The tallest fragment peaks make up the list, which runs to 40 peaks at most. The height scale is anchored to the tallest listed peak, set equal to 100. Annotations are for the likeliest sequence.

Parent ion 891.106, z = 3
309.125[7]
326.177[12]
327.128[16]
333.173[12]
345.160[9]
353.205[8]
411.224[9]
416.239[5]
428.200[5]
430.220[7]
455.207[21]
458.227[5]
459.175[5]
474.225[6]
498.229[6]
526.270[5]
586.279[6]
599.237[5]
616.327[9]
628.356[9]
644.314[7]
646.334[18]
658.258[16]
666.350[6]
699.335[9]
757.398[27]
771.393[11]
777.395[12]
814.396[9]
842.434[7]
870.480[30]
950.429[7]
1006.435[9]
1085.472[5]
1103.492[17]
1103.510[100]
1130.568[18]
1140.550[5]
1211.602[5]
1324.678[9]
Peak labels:
* 333.173 = y3
* 345.160 = int. C[Carbamidomethyl]AL
* 644.314 = b6
* 646.334 = y6
* 757.398 = b7
* 777.395 = y7
* 870.480 = b8
* 1006.435 = y10
* 1085.472 = y11-H2O
* 1103.510 = y11
* 1324.678 = b12
Proposed peptide: VIEAC[Carbamidomethyl]ALLPDLEMLPGGDMAEIGEK, probability 90%
Modified residues: carbamidomethylation on C5
Monoisotopic mass: 2670.2955 Da
Explained intensity: 48%
Bond coverage: 9 of 24
Observed mass: 2670.296 Da
Stretches of unproven order: V1-A6, P9-E12, M13-L14, G16-D18, A20-I22, G23-K25

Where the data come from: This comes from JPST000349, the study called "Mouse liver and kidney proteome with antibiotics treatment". The sample derives from Mus musculus. Sample details: material: liver. Digestion protease: trypsin. The data come from TripleTOF 5600.